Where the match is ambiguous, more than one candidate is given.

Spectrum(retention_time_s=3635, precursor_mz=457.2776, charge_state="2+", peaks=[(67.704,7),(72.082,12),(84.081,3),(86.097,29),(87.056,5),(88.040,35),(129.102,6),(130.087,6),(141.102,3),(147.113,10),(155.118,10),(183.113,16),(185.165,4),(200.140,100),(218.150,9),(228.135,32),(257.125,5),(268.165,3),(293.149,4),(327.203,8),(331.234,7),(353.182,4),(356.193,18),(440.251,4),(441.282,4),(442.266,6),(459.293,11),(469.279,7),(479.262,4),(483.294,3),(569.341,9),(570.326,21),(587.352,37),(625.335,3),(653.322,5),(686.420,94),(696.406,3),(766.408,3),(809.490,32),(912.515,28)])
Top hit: NLVQQIAK, high, 99%
Mods: none; Calculated monoisotopic mass: 912.5393 Da; Error: +1.5 ppm; Share of listed intensity explained: 71%; Cleavages seen: 6 of 7; Neutral mass: 912.541 Da
Interpreted peaks: imm. V at 72.08, imm. K-NH3 at 84.08, imm. L/I at 86.10, a1 at 87.06, y1-H2O at 129.10, y1-NH3 at 130.09, y1 at 147.11, a2 at 200.14, y2 at 218.15, b2 at 228.14, QQ internal at 257.13, b3 at 327.20, y3 at 331.23, VQQ internal at 356.19, y4-H2O at 441.28, y4-NH3 at 442.27, y4 at 459.29, LVQQ internal at 469.28, y5-NH3 at 570.33, y5 at 587.35, y6 at 686.42, b6 at 696.41

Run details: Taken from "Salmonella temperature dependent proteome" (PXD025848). The specimen is from Salmonella enterica subsp. enterica serovar Typhimurium str. 14028S. Sample conditions: strain: 14028s (NCTC 12023); genotype: wild type; material: whole cell lysate; treatment: growth temperature 20 °C; medium: LB medium. Protease used: trypsin. Instrument of acquisition: Q Exactive.